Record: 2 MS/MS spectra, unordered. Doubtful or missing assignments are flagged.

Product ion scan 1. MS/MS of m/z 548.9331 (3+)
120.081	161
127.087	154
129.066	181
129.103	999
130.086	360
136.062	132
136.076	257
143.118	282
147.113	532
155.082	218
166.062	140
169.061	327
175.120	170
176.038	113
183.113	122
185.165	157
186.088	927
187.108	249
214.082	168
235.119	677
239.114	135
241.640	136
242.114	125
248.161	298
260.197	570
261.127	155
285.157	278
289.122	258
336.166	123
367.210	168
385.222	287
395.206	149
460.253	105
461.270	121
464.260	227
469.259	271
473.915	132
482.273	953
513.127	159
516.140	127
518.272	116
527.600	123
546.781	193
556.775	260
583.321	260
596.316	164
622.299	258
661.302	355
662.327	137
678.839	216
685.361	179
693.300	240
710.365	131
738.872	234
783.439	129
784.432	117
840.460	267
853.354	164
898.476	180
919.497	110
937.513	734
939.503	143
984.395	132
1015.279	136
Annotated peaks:
- 147.113: y1
- 260.197: y2
- 556.775: y9(2+)
- 622.299: y10(2+)
- 678.839: y11(2+)
- 176.038: b1
- 289.122: b2
- 693.300: b11(2+)
- 129.103: y1-H2O
- 130.086: y1-NH3
- 261.127: a2
- 527.600: parent-CH4SO(3+)
Interpretation: [Formyl]-M[Oxidation]LLMHSNNREDIK [very likely]
Elemental formula: C67H113N21O23S2 | Monoisotopic mass: 1643.7760 Da | Intensity explained: 25% | Backbone bonds with an ion: 6 of 12 | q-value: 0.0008

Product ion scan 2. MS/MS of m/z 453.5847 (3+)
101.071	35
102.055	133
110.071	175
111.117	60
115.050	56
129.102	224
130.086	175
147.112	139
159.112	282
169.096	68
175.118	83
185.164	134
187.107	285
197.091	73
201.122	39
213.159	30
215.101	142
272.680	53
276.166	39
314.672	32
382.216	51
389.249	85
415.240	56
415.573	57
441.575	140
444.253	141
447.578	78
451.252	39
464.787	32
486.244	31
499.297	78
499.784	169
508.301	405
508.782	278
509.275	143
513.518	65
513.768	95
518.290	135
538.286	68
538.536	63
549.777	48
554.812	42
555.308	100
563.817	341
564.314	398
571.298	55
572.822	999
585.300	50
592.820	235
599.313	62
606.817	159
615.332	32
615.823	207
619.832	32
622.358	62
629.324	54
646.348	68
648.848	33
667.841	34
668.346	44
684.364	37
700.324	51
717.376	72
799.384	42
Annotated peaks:
- 147.112: y1
- 272.680: y5(2+)
- 464.787: y8(2+)
- 508.301: y9(2+)
- 572.822: y10(2+)
- 382.216: y10(3+)
- 622.358: y11(2+)
- 415.240: y11(3+)
- 215.101: b2
- 486.244: b8(2+)
- 571.298: b10(2+)
- 606.817: b11(2+)
- 129.102: y1-H2O
- 130.086: y1-NH3
- 201.122: y2-NH3
- 499.297: y9-H2O(2+)
- 499.784: y9-NH3(2+)
- 563.817: y10-H2O(2+)
- 564.314: y10-NH3(2+)
- 197.091: b2-H2O
- 187.107: a2
- 447.578: parent-H2O(3+)
- 102.055: Imm-E
- 415.573: y11(3+) M+1
Interpretation: [Formyl]-SVESIRDRLGAK [likely] / S[Formyl]VESIRDRLGAK [long shot]
The peaks do not settle the modification site.

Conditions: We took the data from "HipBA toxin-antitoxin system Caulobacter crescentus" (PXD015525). The sample was sourced from Caulobacter vibrioides NA1000. The study examines three hipBA toxin-antitoxin modules in Caulobacter crescentus and their role in antibiotic persistence and phosphorylation of aminoacyl-tRNA synthetases. These runs are an initial phosphoproteome of unstressed wild-type NA1000 in exponential growth, analysed as strong cation exchange fractions enriched for phosphopeptides. Cells lysed by pressure disruption, TCA/acetone protein precipitation, Lys-C/trypsin digestion, SCX fractionation, Fe-IMAC phosphopeptide enrichment; nano-LC C18 reversed phase, Q Exactive data-dependent MS/MS, positive mode. The enzyme used for digestion was trypsin. Tandem mass spectra were obtained on Q Exactive by means of HCD fragmentation.